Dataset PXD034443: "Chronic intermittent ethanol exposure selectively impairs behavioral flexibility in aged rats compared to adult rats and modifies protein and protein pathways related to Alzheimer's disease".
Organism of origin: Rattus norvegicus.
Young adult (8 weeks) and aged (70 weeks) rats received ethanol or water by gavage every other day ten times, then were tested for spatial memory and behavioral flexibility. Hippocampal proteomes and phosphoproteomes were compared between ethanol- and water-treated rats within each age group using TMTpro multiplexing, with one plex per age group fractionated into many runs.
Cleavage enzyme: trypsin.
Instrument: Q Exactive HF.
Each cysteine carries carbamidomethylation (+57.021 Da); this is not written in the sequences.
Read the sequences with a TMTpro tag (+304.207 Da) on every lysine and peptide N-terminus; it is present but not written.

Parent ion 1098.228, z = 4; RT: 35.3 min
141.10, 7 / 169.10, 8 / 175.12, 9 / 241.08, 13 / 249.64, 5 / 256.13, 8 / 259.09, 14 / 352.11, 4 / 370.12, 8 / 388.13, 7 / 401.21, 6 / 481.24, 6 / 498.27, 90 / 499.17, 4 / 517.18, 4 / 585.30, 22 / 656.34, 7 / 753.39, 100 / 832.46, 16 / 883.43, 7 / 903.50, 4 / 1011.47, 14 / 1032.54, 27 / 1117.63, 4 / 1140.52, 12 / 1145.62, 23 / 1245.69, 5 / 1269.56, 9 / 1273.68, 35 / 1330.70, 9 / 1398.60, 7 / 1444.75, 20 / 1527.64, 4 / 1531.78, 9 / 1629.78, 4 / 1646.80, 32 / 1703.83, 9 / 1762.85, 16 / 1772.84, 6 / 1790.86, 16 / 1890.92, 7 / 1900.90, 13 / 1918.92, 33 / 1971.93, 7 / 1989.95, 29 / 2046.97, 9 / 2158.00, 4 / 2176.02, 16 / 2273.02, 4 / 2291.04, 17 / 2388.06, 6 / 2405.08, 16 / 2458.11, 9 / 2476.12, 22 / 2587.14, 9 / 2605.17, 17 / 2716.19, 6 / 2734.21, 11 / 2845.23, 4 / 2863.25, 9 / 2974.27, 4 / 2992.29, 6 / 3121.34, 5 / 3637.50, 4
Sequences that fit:
1) RQQDAEIQGNSDGSQAGEDNAEEEEEEEEEPASPPER (0.99)
Calculated monoisotopic mass: 4388.8833 Da
Intensity explained: 98%
Protein: Ephexin-1 (Ngef, Q5BKC9)
Residues: 188-224
Residues whose order the peaks leave open: R1-D4, P35-E36
Ions assigned: y7 at 753.39, y4 at 498.27, b8 at 1273.68, b15 at 1918.92, b12 at 1646.80, b16 at 1989.95, b6 at 1032.54, b7 at 1145.62, y5 at 585.30, b21 at 2476.12, b10 at 1444.75, b19 at 2291.04, b22 at 2605.17, a14 at 1762.85, b4 at 832.46, b14 at 1790.86, b20 at 2405.08, b18 at 2176.02, y9 at 1011.47, int. EE at 259.09, int. EE-H2O at 241.08, b15-H2O at 1900.90, y10 at 1140.52, b23 at 2734.21, b24 at 2863.25, b13 at 1703.83, b21-H2O at 2458.11, b11 at 1531.78, b17 at 2046.97, y11 at 1269.56, b9 at 1330.70, b22-H2O at 2587.14, y1 at 175.12, int. PAS at 256.13, int. PA at 169.10, int. EEE-H2O at 370.12, a15 at 1890.92, int. EEE at 388.13, b16-H2O at 1971.93, y12 at 1398.60, int. PA-CO at 141.10, y6 at 656.34, b14-H2O at 1772.84, b25 at 2992.29, y4-NH3 at 481.24, b20-NH3 at 2388.06, y3 at 401.21, b23-H2O at 2716.19, y4 2+ at 249.64, b26 at 3121.34, a8 at 1245.69, a7 at 1117.63, b19-H2O at 2273.02, b24-H2O at 2845.23, b5 at 903.50, y13 at 1527.64, b30 at 3637.50, b18-H2O at 2158.00, b12-NH3 at 1629.78, b25-H2O at 2974.27, int. EEEE at 517.18